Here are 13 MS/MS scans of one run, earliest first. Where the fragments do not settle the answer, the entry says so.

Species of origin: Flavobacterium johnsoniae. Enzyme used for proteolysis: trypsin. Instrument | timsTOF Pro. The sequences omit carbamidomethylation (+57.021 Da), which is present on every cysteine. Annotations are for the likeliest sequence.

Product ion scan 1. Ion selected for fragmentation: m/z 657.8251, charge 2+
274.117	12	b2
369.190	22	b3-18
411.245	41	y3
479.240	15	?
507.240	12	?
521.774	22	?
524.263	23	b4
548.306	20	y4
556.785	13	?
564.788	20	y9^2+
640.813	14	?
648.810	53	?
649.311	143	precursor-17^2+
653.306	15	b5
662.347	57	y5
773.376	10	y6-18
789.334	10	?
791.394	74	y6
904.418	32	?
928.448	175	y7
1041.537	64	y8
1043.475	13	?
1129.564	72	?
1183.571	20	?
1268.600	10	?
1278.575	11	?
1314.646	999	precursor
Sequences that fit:
  WSLHENHHVR [firm]

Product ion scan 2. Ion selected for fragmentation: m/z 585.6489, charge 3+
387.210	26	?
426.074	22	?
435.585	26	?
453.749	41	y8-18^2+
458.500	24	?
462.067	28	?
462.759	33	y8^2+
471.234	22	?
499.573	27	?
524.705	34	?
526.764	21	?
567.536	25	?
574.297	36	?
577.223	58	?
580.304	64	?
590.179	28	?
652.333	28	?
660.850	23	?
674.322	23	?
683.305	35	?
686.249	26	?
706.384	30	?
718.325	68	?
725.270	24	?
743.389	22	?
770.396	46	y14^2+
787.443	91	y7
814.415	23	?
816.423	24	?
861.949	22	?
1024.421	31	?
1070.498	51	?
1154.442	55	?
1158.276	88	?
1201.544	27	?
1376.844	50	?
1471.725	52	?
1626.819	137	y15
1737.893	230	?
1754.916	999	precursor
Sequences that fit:
  KSETGNTIHTGNVQLR [good]

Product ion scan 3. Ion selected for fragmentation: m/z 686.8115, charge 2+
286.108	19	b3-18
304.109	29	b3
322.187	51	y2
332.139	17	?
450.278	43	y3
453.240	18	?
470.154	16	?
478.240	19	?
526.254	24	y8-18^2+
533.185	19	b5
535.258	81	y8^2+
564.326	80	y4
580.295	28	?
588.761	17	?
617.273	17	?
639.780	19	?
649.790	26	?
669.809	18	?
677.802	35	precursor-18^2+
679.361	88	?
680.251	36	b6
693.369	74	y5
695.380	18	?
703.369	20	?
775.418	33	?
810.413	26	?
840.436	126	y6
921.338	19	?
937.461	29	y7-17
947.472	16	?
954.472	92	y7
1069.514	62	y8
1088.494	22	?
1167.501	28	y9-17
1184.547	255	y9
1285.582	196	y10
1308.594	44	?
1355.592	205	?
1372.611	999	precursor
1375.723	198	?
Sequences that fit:
  STDDNFENKFR [firm]

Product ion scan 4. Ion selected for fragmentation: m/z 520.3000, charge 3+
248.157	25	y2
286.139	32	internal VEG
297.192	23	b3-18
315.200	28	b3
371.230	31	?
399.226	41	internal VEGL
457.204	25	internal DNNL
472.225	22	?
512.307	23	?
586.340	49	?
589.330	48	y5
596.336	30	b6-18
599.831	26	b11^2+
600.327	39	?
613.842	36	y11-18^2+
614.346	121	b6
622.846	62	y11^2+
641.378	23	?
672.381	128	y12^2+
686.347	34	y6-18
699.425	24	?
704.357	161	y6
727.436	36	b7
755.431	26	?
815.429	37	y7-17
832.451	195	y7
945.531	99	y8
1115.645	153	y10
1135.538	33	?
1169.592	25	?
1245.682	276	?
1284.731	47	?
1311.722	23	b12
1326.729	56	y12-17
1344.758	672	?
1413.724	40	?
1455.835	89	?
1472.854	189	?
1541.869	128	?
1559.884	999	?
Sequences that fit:
  SKVEGLIKDNNLTK [firm]

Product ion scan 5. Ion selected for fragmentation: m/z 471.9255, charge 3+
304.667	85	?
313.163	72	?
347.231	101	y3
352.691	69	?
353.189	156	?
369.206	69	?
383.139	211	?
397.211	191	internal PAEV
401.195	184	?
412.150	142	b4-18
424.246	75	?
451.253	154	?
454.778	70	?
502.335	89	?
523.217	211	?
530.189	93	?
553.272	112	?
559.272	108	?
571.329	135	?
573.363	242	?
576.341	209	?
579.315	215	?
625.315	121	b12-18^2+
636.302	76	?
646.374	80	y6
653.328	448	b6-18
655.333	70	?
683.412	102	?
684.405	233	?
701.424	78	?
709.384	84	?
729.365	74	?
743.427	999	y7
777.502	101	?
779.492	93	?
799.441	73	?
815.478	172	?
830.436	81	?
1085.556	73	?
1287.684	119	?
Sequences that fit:
  EGENKIPAEVTVK [good]

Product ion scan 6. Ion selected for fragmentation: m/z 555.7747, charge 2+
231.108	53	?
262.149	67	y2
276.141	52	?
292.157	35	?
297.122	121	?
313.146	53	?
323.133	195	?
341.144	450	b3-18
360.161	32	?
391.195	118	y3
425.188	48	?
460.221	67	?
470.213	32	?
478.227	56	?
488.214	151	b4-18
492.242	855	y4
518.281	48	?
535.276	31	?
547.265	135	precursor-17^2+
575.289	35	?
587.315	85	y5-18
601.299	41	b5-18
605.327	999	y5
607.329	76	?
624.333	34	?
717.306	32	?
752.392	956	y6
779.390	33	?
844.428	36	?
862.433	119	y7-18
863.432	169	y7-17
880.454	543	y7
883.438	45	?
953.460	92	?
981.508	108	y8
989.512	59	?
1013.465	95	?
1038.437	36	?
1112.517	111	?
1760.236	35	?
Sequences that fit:
  ETQFLTESR [firm]

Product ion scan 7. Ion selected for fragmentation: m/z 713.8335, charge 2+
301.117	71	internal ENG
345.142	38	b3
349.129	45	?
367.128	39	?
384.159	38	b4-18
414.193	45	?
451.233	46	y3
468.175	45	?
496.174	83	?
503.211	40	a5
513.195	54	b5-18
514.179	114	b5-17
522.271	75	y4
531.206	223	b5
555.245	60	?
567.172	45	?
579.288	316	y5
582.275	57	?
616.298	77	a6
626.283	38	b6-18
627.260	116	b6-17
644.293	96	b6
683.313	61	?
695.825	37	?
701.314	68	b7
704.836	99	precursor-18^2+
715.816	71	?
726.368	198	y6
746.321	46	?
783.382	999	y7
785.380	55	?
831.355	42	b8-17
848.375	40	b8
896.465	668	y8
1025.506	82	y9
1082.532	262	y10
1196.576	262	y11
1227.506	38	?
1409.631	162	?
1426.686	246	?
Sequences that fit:
  TENGEIGFGAEFR [firm]

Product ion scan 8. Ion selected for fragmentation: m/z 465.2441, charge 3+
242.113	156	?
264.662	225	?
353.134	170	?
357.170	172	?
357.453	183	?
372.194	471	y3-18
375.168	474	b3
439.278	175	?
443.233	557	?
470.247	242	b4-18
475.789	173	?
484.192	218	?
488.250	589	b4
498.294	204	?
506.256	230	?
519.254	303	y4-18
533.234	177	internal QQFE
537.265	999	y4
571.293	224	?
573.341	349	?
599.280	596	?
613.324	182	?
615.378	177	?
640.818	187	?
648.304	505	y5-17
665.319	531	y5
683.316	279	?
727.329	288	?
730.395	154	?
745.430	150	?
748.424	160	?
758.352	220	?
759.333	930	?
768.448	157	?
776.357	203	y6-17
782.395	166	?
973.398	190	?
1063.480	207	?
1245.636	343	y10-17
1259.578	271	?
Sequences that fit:
  MKDLLQQFENK [good]

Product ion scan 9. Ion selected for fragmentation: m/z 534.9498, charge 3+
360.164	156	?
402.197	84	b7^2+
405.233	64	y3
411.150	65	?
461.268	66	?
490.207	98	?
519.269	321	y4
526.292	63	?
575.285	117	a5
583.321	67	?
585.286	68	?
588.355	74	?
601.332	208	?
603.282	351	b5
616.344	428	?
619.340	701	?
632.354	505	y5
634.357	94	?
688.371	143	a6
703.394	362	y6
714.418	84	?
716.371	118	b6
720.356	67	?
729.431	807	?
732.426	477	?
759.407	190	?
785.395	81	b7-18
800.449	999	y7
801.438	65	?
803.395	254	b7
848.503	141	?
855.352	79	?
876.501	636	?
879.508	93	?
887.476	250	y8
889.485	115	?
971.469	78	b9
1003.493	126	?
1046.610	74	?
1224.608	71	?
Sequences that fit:
  DKDMLLSPAINMVR [firm]

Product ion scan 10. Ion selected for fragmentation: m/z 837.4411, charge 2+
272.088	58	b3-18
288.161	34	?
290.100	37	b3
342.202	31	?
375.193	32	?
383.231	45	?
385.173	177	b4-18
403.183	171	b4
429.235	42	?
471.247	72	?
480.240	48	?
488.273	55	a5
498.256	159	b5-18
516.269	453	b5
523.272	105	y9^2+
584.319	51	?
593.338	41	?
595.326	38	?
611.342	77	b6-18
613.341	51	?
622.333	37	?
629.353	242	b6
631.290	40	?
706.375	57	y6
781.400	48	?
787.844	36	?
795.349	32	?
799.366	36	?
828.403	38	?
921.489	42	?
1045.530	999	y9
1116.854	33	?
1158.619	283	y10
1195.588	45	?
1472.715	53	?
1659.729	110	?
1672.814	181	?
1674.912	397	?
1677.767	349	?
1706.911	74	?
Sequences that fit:
  DSSLLLPQNPIADYK [good]

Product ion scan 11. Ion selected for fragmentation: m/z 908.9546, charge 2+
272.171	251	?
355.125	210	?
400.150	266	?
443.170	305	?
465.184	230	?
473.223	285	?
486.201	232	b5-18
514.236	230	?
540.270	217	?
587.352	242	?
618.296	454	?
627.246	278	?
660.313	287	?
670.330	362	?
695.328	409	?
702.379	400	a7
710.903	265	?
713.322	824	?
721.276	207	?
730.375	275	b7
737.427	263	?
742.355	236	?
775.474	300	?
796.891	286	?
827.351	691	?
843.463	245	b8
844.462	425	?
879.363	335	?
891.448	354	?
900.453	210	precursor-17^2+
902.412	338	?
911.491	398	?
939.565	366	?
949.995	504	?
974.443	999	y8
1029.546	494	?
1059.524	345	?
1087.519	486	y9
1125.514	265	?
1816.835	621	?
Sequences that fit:
  SQSSNLLIFSLYSDDK [tentative]

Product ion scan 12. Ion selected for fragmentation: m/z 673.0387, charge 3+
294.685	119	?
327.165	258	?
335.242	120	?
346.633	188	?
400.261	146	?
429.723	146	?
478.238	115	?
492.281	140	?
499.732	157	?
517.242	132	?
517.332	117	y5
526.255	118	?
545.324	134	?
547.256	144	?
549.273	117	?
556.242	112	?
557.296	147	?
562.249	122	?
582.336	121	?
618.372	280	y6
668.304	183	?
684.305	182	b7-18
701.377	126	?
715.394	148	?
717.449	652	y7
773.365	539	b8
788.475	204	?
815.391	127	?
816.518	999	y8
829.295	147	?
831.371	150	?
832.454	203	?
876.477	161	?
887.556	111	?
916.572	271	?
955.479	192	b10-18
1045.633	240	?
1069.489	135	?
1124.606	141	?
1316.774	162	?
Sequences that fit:
  MQVAASNALSEVVVTSLGIK [good]

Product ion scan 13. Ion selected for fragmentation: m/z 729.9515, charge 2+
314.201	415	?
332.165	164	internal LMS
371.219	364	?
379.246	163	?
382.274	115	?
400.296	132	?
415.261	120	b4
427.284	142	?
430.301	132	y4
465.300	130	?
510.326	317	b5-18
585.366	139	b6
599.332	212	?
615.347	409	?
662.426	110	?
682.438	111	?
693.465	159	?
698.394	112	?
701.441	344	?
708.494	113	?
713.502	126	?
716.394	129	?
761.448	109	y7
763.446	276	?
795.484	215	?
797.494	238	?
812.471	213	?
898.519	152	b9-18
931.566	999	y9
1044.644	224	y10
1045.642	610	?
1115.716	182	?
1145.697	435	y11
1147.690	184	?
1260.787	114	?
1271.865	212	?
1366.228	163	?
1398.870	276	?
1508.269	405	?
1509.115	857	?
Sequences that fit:
  SIITLGLMSILIGK [good]